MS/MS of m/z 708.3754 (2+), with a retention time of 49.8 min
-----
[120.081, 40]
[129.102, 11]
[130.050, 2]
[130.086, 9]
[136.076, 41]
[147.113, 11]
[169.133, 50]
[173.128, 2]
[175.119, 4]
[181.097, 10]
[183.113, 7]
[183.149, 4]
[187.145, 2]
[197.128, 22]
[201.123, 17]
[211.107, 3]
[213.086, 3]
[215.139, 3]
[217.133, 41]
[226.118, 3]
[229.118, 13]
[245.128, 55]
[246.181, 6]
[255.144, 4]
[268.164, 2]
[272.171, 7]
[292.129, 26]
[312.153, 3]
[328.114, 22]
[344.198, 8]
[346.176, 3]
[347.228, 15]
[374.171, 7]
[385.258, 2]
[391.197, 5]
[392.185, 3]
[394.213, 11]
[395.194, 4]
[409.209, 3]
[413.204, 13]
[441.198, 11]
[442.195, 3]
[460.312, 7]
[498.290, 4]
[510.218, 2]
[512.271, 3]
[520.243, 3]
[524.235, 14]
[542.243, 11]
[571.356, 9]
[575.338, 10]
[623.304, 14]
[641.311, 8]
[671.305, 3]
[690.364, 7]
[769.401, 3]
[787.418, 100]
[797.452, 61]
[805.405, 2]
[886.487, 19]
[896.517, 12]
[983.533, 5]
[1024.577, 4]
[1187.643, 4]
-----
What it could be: {"EVYQVPESVLPR": "90%"}
Molecular formula: C64H102N16O20 | Precursor error: -6.6 ppm | Cleavages seen: 8 of 11 | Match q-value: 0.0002 | Precursor neutral mass: 1414.736 Da | Residues whose order the peaks leave open: E1-V2, P6-E7, S8-V9
Annotation:
  136.08 imm. Y
  175.12 y1
  201.12 a2
  211.11 b2-H2O
  229.12 b2
  255.14 y2-NH3
  272.17 y2
  374.17 b3-H2O
  385.26 y3
  391.20 VYQ internal
  392.19 b3
  413.20 VPES internal
  520.24 b4
  571.36 y5
  797.45 y7
  896.52 y8
  1024.58 y9
  1187.64 y10

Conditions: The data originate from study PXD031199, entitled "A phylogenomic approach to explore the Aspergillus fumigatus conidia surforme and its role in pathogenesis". Experimental condition: material: conidial surface peptides (trypsin shaving); medium: potato dextrose agar. For digestion, trypsin was used. Source instrument: Q Exactive HF.